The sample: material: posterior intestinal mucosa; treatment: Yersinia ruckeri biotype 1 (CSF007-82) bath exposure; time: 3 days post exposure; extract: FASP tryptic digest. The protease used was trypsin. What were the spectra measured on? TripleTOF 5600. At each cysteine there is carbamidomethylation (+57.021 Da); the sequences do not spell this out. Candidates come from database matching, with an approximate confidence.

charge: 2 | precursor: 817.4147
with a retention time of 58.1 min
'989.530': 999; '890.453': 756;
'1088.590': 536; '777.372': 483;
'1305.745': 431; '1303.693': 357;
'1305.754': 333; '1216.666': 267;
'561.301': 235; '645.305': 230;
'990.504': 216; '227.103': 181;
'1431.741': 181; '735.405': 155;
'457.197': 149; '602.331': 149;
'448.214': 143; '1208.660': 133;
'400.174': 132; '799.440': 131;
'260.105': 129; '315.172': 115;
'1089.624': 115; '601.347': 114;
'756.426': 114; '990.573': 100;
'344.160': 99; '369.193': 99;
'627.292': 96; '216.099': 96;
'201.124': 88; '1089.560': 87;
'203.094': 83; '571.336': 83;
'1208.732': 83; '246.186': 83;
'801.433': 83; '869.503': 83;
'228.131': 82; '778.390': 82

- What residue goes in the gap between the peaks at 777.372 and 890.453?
  Gap 113.081: leucine or isoleucine (L/I), residue mass 113.084.

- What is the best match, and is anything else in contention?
  AMGASQVVITDLSADR
Estimated probability: 0.99
Next best: nothing close

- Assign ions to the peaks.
  int LS (201.124); int SQ (216.099); b3 (260.105); y3-NH3 (344.160); y4 (448.214); y5 (561.301); b7-H2O (627.292); b7 (645.305); y7 (777.372); y8 (890.453); y9 (989.530); y10 (1088.590); y11 (1216.666); y12 (1303.693); y14 (1431.741)

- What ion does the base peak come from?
  The ion observed at m/z 989.530 is y9. It represents the last 9 residues (VITDLSADR), charge 1+.

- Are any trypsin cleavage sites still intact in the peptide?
  Count: 0.

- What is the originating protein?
  Sorbitol dehydrogenase (LOC110506435, A0A8C7U8G5), residues 197 to 212; it is shared, with other genes numbering 1.